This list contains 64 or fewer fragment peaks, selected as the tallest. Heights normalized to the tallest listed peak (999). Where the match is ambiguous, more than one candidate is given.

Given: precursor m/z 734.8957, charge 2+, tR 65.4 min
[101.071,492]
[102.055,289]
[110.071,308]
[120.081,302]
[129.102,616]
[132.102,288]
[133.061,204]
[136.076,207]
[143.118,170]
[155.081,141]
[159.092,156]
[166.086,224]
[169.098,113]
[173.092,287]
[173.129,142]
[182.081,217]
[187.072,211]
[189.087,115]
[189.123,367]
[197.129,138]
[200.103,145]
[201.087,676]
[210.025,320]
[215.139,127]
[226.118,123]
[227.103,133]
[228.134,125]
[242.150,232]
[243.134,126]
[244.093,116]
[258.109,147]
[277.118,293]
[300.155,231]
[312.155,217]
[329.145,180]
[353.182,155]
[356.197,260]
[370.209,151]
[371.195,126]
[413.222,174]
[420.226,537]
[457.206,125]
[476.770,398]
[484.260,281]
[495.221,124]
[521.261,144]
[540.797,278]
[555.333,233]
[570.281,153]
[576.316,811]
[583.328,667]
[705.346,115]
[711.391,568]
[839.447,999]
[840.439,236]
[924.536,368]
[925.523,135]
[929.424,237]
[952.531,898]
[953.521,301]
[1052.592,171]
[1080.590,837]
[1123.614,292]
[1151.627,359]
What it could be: {"RGQAAVQQLQAEGL": "very high, 99%"}
Mods: none
Molecular formula: C61H105N21O21
Neutral mass: 1467.777 Da
Fragment matches:
  132.102 y1
  189.123 y2
  413.222 b4
  484.260 b5
  583.328 b6
  711.391 b7
  356.197 b7^2+
  839.447 b8
  420.226 b8^2+
  952.531 b9
  476.770 b9^2+
  1080.590 b10
  540.797 b10^2+
  1151.627 b11
  576.316 b11^2+
  300.155 y3-H2O
  371.195 y4-H2O
  555.333 a6
  924.536 a9
  1052.592 a10
  173.092 internal AE-CO
  187.072 internal EG
  200.103 internal QA
  201.087 internal AE
  228.134 internal VQ
  242.150 internal QL
  258.109 internal AEG
  329.145 internal QAE
  370.209 internal QQL
  101.071 Q immonium
  102.055 E immonium

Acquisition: The sample material stems from Homo sapiens. Sample conditions: material: prefrontal cortex, sarkosyl-insoluble filament extract; clinical group: FTLD-TDP type C; extract: sarkosyl-insoluble, chymotrypsin digest; fraction: 1. The proteins underwent chymotrypsin digestion. Fragmentation: HCD; instrument: Q Exactive Plus.